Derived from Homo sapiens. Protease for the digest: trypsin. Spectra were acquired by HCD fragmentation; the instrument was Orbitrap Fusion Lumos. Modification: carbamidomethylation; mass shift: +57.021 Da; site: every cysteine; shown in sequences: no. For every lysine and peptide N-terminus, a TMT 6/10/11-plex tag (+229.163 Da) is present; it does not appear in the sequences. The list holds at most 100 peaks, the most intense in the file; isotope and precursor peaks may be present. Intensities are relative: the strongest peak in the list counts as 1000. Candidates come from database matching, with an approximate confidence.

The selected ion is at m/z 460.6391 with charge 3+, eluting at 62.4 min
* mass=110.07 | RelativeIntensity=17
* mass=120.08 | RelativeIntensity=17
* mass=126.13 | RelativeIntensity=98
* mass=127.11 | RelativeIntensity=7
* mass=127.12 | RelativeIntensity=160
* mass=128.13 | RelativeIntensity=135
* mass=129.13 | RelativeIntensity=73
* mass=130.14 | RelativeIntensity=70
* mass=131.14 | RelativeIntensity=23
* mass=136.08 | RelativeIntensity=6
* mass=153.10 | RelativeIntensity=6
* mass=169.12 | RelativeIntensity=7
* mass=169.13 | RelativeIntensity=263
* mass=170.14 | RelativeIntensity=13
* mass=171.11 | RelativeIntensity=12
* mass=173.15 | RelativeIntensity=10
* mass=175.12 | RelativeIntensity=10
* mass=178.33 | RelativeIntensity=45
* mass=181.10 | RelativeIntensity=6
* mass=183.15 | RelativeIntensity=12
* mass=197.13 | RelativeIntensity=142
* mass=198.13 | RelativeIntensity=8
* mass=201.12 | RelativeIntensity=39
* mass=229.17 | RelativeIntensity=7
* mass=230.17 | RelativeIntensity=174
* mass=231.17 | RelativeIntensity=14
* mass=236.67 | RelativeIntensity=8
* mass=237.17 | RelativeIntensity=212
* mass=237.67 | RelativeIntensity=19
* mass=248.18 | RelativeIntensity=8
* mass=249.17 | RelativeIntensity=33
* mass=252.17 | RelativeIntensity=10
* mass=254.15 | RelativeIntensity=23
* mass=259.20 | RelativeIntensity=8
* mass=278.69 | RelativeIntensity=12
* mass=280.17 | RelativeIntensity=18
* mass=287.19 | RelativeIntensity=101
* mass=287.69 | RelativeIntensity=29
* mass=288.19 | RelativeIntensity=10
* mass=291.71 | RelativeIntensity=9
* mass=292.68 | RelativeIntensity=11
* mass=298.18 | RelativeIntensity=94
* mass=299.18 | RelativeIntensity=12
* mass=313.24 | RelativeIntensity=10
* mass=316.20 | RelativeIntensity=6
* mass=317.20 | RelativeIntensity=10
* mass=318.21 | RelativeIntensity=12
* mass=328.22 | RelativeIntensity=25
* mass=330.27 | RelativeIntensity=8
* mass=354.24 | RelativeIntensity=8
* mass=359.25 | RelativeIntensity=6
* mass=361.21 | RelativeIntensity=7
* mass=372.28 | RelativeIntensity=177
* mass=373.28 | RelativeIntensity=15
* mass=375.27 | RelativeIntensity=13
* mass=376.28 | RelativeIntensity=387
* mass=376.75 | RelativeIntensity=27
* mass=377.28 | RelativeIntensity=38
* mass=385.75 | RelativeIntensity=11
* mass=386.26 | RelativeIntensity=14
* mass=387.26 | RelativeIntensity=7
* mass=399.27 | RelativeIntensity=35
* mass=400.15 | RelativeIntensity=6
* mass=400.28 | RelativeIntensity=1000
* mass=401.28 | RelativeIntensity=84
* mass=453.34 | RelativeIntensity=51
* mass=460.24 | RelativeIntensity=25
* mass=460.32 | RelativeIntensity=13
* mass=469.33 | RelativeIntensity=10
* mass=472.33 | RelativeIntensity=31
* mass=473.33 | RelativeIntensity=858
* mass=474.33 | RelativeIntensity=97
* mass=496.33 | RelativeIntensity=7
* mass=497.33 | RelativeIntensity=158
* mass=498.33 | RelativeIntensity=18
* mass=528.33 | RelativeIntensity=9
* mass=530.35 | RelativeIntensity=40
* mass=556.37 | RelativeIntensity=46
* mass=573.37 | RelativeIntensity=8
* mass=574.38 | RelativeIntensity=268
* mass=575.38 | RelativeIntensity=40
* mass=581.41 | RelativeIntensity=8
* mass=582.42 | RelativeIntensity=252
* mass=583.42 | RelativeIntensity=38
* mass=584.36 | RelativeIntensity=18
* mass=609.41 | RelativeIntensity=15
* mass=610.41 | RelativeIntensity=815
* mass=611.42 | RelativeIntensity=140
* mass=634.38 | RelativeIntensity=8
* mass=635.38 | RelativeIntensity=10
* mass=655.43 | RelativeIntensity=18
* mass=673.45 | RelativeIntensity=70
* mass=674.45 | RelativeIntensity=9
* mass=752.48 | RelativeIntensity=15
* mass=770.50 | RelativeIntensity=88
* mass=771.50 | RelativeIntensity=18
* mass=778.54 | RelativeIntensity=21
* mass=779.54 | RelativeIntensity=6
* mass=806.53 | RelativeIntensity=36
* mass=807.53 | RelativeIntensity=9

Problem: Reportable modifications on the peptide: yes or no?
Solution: No, none.

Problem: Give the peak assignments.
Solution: 126.13 [reporter ion]; 127.12 [reporter ion]; 128.13 [reporter ion]; 129.13 [reporter ion]; 130.14 [reporter ion]; 131.14 [reporter ion]; 169.13 [internal PV-28]; 170.14 [internal PV-28 isotope]; 197.13 [internal PV]; 198.13 [internal PV isotope]; 201.12 [internal VT]; 230.17 [whole tag]; 231.17 [whole tag isotope]; 237.17 [y2(2+)]; 237.67 [y2(2+) isotope]; 259.20 [a1]; 278.69 [y3-18(2+)]; 280.17 [internal PVT-18]; 287.19 [b1]; 288.19 [b1 isotope]; 298.18 [internal PVT]; 299.18 [internal PVT isotope]; 328.22 [y4-18(2+)]; 359.25 [y1-17]; 372.28 [a2]; 373.28 [a2 isotope]; 376.28 [y1]; 376.75 [y5-18(2+)]; 377.28 [y1 isotope]; 385.75 [y5(2+)]; 400.28 [b2]; 401.28 [b2 isotope]; 473.33 [y2]; 474.33 [y2 isotope]; 497.33 [b3]; 498.33 [b3 isotope]; 556.37 [y3-18]; 574.38 [y3]; 575.38 [y3 isotope]; 582.42 [a4]; 583.42 [a4 isotope]; 610.41 [b4]; 611.42 [b4 isotope]; 655.43 [y4-18]; 673.45 [y4]; 674.45 [y4 isotope]; 752.48 [y5-18]; 770.50 [y5]; 771.50 [y5 isotope]; 778.54 [a6]; 779.54 [a6 isotope]; 806.53 [b6]; 807.53 [b6 isotope]

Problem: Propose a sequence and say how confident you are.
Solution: GIPIPVTPK
Confidence: very strong, 99%

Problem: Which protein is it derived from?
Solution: Argininosuccinate synthase (ASS1, P00966), residues 168 to 176.

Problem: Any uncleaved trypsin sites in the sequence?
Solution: It has none.